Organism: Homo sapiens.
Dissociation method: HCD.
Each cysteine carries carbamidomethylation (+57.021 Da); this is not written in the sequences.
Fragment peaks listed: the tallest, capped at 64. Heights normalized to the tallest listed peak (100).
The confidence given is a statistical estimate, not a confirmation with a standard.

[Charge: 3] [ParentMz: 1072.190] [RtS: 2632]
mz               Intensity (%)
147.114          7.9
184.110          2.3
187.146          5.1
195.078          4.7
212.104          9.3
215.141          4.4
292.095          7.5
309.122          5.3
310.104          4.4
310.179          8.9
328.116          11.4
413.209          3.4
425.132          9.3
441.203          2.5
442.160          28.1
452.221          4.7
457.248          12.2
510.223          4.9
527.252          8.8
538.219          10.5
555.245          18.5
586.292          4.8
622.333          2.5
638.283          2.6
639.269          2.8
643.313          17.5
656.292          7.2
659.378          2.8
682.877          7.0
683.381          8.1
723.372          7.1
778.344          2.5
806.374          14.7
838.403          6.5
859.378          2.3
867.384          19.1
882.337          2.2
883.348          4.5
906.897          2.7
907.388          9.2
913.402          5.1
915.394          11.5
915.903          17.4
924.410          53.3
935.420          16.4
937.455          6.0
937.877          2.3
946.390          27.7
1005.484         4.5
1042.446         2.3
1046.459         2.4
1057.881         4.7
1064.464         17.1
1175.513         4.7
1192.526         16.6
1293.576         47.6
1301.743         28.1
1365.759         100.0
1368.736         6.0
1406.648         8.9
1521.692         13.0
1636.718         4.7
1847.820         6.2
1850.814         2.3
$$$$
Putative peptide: ELNKTKPIWTRNPDDITQEEYGEFYK
Posterior probability: 90%
Modified residues: none; Share of listed intensity explained: 51%; Backbone bonds with an ion: 15 of 25; Organism: Homo sapiens
Peak assignments:
147.114,y(1)
184.110,internal-NP-CO
212.104,internal-NP
215.141,a(2)
310.179,y(2)
328.116,internal-PDD
441.203,internal-PDDI
442.160,internal-NPDD
457.248,y(3)
586.292,y(4)
638.283,y(10)-H2O++
643.313,y(5)
806.374,y(6)
867.384,y(14)++
915.394,y(15)-H2O++
915.903,y(15)-NH3++
924.410,y(15)++
935.420,y(7)
1046.459,y(8)-H2O
1064.464,y(8)
1192.526,y(9)
1293.576,y(10)
1406.648,y(11)
1521.692,y(12)
1636.718,y(13)
1847.820,y(15)